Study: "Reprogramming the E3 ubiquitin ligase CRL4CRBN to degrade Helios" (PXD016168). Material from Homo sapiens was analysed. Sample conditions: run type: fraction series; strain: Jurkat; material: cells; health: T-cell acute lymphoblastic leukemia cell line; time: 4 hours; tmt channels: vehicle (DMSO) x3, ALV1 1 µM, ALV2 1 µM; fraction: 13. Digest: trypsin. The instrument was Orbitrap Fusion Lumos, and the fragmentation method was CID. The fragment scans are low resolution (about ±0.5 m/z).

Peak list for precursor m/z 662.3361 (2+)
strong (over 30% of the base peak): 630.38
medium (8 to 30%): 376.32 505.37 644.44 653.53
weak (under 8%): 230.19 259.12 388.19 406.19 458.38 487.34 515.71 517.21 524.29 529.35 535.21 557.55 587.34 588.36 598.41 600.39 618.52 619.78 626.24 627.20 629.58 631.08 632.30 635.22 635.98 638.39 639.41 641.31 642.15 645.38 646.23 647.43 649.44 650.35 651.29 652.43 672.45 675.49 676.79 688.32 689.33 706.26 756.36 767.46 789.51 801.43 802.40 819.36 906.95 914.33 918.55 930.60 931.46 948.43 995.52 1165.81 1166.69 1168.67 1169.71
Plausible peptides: {"EFEENGLEK[TMT6plex]": "99%"}
Modified residues: a TMT 6/10/11-plex tag on K9 | Precursor error: +1.5 ppm | Cleavages seen: 7 of 8 | Protein: 17S U2 SnRNP complex component HTATSF1 (HTATSF1, O43719) | Measured neutral mass: 1322.658 Da | Order taken from the database: E1-F2
Ions assigned:
| m/z | ion |
|---|---|
| 376.32 | y1+ |
| 505.37 | y2+ |
| 524.29 | y7++ |
| 618.52 | y3+ |
| 653.53 | precursor-H2O++ |
| 675.49 | y4+ |
| 688.32 | b6-H2O+ |
| 789.51 | y5+ |
| 801.43 | b7-H2O+ |
| 819.36 | b7+ |
| 918.55 | y6+ |
| 948.43 | b8+ |